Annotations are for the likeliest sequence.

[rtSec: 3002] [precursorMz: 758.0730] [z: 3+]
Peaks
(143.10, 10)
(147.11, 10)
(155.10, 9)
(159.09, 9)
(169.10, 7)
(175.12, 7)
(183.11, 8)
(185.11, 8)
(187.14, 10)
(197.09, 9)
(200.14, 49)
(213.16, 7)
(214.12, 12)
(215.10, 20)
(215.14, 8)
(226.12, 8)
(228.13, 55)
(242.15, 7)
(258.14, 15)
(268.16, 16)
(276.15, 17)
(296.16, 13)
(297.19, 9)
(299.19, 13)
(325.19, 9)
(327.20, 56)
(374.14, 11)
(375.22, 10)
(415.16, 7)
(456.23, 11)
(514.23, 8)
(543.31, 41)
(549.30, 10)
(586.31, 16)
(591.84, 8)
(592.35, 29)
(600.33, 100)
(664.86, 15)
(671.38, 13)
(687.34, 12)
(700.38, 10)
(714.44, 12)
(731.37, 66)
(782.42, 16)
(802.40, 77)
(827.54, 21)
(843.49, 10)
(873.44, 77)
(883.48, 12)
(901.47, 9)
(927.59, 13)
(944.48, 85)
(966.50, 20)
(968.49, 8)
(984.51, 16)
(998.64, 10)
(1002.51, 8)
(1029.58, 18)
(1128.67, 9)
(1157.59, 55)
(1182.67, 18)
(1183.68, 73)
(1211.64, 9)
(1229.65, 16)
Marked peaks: 147.11 (y1), 276.15 (y2), 375.22 (y3), 543.31 (y5), 600.33 (y6), 731.37 (y7), 802.40 (y8), 873.44 (y9), 944.48 (y10), 1157.59 (y13), 228.13 (b2), 327.20 (b3), 687.34 (b6), 901.47 (b8), 1229.65 (b12), 258.14 (y2-H2O), 782.42 (b7-H2O), 984.51 (b9-H2O), 1211.64 (b12-H2O), 200.14 (a2), 169.10 (internal-PA), 187.14 (internal-TL-CO), 213.16 (internal-LV), 214.12 (internal-GGV), 215.14 (internal-TL), 226.12 (internal-GPA), 242.15 (internal-VAA), 268.16 (internal-PAV), 325.19 (internal-GPAV)
Peptide candidates:
- NLVMQTLTTIGGVAAAMGPAVEK (almost certain)
Molecular formula: C98H170N26O31S2; Theoretical neutral mass: 2271.1967 Da; Bond coverage: 15 of 22; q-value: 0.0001; Observed mass: 2271.197 Da; Order not shown by the fragments: N1-L2, M4-T6, L7-T8, T9-I10, P19-A20

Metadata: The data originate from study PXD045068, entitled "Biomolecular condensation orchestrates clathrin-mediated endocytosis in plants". The specimen is from Arabidopsis thaliana. Sample conditions: strain: PSB-D; material: cell suspension culture. Enzyme used for proteolysis: trypsin. Acquisition was done on Q Exactive.